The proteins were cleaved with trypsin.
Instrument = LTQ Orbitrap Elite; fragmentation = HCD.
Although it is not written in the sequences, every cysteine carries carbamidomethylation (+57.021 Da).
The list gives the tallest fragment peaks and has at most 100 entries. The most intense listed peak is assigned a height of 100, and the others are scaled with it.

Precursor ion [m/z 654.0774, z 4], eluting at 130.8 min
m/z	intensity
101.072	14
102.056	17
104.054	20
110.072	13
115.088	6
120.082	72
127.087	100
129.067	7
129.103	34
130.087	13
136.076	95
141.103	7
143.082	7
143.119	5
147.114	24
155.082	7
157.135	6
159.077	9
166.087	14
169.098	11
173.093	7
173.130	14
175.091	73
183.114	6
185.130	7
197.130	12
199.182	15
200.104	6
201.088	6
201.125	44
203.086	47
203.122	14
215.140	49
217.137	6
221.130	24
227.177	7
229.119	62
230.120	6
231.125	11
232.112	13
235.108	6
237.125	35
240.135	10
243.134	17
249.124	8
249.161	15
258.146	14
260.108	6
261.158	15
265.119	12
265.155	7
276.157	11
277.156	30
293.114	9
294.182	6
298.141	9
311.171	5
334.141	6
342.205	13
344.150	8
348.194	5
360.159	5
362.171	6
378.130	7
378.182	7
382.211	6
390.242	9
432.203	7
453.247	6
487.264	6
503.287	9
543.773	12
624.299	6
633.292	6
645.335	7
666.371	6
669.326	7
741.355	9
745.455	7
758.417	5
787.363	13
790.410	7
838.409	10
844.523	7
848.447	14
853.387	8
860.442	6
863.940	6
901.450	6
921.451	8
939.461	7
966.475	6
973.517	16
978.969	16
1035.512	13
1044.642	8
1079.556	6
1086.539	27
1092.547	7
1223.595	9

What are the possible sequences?
* AMVEILDDFVEKHPEELDNIEK (firm, 99%)

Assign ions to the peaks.
102.056: immonium E
104.054: immonium M
110.072: immonium H
120.082: immonium F
129.103: y1-H2O
130.087: y1-NH3
147.114: y1
175.091: a2
203.086: b2
258.146: y2-H2O
276.157: y2
342.205: VEI internal
360.159: MVE internal
362.171: DFV internal
378.130: DDF internal
503.287: y4
543.773: y9++
790.410: y13++
860.442: y7
863.940: y14++
921.451: y15++
978.969: y16++
1035.512: y17++
1086.539: y9
1223.595: y10

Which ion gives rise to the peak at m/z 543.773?
m/z 543.773 represents y9++, namely the last 9 residues (PEELDNIEK), charge 2+.

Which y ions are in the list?
y1, y2, y4, y7, y9, y10, y13, y14, y15, y16 and y17.

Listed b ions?
b2.